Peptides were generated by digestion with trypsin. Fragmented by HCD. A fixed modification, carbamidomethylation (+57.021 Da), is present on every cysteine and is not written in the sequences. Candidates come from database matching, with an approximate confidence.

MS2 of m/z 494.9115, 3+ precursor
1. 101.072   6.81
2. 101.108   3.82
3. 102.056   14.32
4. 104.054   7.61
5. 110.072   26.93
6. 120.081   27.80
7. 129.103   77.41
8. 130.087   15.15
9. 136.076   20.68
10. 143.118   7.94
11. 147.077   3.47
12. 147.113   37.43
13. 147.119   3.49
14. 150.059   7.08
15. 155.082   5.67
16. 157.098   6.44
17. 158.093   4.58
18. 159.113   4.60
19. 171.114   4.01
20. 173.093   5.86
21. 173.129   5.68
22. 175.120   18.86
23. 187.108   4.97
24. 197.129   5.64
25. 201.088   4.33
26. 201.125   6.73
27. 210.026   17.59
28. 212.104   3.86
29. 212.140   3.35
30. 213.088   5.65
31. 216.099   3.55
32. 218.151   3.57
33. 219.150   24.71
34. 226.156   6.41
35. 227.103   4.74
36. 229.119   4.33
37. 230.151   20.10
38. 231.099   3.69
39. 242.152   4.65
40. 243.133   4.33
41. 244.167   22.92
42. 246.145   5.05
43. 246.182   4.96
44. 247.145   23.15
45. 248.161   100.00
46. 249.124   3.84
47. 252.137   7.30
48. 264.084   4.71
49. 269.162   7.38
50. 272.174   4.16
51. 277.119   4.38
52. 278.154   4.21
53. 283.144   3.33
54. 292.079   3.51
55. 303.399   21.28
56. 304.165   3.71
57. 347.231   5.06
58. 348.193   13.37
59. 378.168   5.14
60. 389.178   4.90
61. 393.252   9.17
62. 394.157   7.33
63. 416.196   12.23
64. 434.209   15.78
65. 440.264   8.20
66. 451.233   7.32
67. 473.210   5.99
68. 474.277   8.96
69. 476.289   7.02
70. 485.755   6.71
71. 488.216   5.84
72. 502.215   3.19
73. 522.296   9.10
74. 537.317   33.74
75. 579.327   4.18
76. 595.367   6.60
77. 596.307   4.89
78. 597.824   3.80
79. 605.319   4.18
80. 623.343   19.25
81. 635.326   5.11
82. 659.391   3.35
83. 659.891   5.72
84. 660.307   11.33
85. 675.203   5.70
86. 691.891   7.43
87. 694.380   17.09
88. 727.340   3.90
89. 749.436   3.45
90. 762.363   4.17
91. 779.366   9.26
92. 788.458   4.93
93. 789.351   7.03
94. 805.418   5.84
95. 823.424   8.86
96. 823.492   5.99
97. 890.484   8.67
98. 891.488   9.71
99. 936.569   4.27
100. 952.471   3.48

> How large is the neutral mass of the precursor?
Take the m/z, subtract 1.00728, multiply what remains by 3, and you get 1481.713 Da.

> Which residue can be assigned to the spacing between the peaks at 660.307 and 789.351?
The interval measures 129.044 and matches glutamate (E), residue mass 129.043.

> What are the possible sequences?
1. KGM[Oxidation]TPEEATEFVK (0.99)

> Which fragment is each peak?
101.108: a1; 102.056: immonium E; 104.054: immonium M; 120.081: immonium F; 129.103: y1-H2O; 130.087: y1-NH3; 147.113: y1; 197.129: y3(2+); 246.182: y2; 269.162: b3-CH4SO; 378.168: internal TEF; 393.252: y3; 416.196: b4-H2O; 434.209: b4; 522.296: y4; 596.307: b6-CH4SO; 623.343: y5; 660.307: b6; 694.380: y6; 789.351: b7; 805.418: y7-H2O; 823.424: y7; 952.471: y8

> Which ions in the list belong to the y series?
y1, y2, y3, y4, y5, y6, y7 and y8.